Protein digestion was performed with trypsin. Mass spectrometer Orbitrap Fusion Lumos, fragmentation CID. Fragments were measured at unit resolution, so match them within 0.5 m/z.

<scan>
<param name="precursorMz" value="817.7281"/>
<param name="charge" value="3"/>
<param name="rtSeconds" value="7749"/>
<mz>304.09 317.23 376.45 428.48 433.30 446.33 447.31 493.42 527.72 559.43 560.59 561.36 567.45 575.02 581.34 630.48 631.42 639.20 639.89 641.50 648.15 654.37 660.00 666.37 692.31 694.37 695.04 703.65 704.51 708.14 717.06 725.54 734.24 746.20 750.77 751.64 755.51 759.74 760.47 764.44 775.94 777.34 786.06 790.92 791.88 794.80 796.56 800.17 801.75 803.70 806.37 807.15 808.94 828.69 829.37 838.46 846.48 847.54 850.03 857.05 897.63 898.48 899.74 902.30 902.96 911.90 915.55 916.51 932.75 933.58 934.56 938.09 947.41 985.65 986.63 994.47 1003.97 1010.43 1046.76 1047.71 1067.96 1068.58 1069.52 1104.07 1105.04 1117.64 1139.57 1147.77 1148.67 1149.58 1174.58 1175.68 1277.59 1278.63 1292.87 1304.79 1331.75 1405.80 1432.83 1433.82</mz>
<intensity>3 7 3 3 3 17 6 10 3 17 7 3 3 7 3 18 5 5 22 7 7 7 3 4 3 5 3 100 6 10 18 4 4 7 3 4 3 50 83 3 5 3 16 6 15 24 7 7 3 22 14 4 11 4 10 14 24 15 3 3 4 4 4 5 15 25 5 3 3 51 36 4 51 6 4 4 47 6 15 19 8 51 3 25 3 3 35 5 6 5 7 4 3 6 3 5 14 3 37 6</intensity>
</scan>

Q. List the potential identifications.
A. (tmt)-GHMVSDEYEQLSSEALEAAR - high

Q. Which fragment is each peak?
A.
317.23  y3
446.33  y4
559.43  y5
630.48  y6
846.48  y8
933.58  y9
1046.76  y10
654.37  b4
985.65  b7
493.42  b7++
1148.67  b8
1277.59  b9
1405.80  b10
703.65  b10++
803.70  b12++
911.90  b14++
947.41  b15++
1003.97  b16++
915.55  y9-H2O
759.74  b11++ or y7
794.80  b12-H2O++ or b12-NH3++
447.31  y4 isotope
560.59  y5 isotope
631.42  y6 isotope
847.54  y8 isotope
934.56  y9 isotope
986.63  b7 isotope
1149.58  b8 isotope

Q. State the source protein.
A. Ribosomal protein uL16-like (RPL10L, Q96L21), residues 50 to 69 (shared; other genes: 1).

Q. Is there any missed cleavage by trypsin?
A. There are none.

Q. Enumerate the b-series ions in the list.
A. b4, b7, b8, b9, b10, b12, b14, b15 and b16.

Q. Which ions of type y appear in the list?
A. y3, y4, y5, y6, y8, y9 and y10.